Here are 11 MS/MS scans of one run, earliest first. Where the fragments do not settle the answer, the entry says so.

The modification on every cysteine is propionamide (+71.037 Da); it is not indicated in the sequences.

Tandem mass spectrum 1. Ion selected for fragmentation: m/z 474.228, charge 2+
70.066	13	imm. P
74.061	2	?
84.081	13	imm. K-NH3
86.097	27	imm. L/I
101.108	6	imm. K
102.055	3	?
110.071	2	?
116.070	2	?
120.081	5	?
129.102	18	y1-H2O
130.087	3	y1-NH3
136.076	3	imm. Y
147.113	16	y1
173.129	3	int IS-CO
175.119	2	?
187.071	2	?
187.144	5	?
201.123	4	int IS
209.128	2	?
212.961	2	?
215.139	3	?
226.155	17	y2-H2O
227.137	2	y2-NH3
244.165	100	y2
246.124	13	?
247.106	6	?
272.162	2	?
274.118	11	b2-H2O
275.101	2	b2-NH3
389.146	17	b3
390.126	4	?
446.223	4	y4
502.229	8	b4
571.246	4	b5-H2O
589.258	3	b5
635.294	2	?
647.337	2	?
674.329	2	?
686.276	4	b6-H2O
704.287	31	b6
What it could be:
1) QYD[Dehydrated]ISDPK - uncertain
2) QYDIS[Dehydrated]DPK - outside chance
3) QYDISD[Dehydrated]PK - outside chance

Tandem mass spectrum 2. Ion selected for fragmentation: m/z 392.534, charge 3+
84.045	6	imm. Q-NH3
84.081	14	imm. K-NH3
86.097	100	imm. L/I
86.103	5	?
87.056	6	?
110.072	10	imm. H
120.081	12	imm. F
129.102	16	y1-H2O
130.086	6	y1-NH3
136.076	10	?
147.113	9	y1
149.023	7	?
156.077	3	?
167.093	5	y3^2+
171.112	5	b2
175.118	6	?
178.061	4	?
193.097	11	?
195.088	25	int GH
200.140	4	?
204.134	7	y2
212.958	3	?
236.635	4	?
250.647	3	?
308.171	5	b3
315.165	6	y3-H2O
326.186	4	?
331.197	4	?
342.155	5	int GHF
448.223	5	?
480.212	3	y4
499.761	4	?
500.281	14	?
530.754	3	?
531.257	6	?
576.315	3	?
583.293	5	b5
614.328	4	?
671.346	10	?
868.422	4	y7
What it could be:
1) IGHFQLM[Oxidation]Q[Deamidated]GK - secure
Modifications: oxidation on M7 and deamidation on Q8
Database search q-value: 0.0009
From protein: Isovaleryl-CoA dehydrogenase, mitochondrial (IVD, Q3SZI8)

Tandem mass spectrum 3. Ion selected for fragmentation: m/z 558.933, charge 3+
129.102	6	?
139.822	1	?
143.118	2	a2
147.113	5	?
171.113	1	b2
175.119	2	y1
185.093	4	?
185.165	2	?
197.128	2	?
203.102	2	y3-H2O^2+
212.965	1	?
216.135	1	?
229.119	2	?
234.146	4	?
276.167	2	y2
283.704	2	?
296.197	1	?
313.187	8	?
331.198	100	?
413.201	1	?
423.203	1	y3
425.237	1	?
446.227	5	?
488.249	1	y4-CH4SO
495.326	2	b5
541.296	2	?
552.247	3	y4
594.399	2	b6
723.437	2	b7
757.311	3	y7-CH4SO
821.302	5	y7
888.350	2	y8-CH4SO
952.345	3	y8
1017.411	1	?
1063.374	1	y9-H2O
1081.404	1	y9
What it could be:
1) VAKPVVEMD[Dehydrated]GDEM[Oxidation]TR - uncertain
2) VAKPVVEMDGD[Dehydrated]EM[Oxidation]TR - uncertain
From protein: Isocitrate dehydrogenase [NADP], mitochondrial (IDH2, Q04467)

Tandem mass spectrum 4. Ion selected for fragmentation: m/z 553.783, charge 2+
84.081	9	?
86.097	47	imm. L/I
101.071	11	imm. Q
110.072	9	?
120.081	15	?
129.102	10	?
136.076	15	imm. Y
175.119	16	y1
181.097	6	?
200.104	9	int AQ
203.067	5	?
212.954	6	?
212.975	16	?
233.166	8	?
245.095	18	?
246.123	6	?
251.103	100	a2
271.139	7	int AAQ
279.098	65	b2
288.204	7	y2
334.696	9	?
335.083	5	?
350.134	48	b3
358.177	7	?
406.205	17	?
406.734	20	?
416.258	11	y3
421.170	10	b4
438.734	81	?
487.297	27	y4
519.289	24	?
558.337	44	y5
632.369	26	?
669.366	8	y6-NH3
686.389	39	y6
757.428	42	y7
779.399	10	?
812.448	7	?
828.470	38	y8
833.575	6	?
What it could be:
1) DYAAQAAQLR - secure
Modifications: none
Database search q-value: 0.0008
From protein: Heme-binding protein 1 (HEBP1, Q148C9)

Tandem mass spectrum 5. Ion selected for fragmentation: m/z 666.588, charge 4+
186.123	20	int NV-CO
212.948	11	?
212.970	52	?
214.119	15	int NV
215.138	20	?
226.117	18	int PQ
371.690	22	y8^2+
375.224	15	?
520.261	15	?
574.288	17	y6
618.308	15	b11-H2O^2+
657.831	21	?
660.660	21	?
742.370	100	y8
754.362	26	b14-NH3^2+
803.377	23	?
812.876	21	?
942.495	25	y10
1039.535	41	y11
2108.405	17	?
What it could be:
1) QDEKDKPQANVPSSVPSLPAGSGPEK at M+1 - uncertain

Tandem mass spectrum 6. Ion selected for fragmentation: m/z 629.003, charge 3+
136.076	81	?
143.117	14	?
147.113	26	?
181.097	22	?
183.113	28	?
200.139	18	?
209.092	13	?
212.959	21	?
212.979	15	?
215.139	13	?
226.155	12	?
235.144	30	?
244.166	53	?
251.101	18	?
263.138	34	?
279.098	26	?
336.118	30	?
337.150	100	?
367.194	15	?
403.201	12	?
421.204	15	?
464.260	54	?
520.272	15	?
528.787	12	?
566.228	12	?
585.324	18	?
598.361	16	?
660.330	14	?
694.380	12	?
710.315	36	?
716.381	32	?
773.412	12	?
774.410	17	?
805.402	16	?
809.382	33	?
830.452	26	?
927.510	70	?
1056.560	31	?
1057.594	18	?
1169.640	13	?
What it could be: no peptide assigned

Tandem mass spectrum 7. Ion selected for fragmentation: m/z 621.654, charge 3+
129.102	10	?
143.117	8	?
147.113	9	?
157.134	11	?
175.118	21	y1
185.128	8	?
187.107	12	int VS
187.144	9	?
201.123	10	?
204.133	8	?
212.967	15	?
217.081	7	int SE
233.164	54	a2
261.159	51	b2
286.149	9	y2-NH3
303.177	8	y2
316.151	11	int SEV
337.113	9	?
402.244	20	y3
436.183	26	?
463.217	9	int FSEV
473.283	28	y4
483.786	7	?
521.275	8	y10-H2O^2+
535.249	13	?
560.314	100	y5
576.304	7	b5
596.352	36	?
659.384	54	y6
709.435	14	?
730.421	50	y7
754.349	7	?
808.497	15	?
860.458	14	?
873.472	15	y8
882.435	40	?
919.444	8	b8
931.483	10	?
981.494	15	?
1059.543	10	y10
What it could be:
1) IFSEVVEDAE[Methyl]AVSAVQR - probable
Modifications: methylation on E10
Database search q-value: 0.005
From protein: L-serine deaminase (SDSL, A5PKH5)

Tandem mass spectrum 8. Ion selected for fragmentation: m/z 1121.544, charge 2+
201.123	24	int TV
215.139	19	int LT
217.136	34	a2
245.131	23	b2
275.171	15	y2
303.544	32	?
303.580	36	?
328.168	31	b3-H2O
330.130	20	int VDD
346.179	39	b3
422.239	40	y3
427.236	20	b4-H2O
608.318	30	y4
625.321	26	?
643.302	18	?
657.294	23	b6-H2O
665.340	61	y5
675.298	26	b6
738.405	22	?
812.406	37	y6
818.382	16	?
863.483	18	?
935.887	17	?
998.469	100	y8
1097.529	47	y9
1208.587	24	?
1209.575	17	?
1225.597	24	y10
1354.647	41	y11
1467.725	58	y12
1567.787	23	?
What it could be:
1) MLTVDDVLEQVGEFGWFQK at M+1 - secure
Modifications: none
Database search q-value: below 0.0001
From protein: Solute carrier family 22 member 1 (SLC22A1, A7MBE0)

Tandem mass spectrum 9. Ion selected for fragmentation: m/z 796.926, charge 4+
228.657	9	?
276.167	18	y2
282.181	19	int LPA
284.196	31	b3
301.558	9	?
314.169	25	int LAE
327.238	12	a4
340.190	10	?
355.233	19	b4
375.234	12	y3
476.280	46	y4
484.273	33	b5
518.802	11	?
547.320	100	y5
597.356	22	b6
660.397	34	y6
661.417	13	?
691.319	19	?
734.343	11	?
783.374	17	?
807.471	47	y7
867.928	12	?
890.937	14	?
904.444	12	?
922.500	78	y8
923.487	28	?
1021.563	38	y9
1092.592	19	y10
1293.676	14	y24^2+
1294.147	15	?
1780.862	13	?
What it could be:
1) AVLAELPALVSESDM[Oxidation]HVAQLAVDFLATVTR at M+2 - probable
Modifications: oxidation on M15
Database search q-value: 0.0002
From protein: Cullin associated and neddylation dissociated 2 (putative) (CAND2, E1BNE2)

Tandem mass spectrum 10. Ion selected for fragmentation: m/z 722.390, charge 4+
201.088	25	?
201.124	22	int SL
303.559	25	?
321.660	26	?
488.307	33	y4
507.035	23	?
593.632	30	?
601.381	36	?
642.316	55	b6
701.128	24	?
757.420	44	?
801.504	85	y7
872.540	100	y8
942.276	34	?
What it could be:
1) VSLNNNPVSWVQTFGAEGLASLLDILK at M+1 - uncertain

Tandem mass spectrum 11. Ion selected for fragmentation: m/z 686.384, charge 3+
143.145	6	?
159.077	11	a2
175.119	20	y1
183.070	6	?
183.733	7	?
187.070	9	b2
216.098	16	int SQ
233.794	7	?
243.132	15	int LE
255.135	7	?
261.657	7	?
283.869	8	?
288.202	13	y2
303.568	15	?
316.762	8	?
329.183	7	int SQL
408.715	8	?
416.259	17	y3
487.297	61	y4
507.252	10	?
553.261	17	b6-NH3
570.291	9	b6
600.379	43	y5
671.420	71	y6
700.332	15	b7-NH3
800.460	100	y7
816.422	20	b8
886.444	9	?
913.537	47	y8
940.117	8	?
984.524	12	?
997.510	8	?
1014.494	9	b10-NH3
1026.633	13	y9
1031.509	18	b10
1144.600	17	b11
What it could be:
1) N[Deamidated]ALGNVFVSQLLEALAQLR - probable
2) NALGN[Deamidated]VFVSQLLEALAQLR - outside chance
Modifications: deamidation on N1
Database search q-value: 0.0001
From protein: Enoyl-CoA hydratase domain-containing protein 2, mitochondrial (ECHDC2, Q2TBT3)

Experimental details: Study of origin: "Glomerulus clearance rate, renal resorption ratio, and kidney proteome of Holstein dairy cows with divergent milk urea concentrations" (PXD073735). In terms of species, the sample is from Bos taurus. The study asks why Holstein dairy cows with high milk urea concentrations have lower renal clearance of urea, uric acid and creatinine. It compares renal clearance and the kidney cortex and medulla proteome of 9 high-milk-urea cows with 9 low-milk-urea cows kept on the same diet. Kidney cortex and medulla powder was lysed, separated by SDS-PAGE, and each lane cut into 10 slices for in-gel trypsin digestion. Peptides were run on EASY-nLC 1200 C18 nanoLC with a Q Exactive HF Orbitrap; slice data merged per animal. Proteolytic enzyme: trypsin. What were the spectra measured on? Q Exactive HF.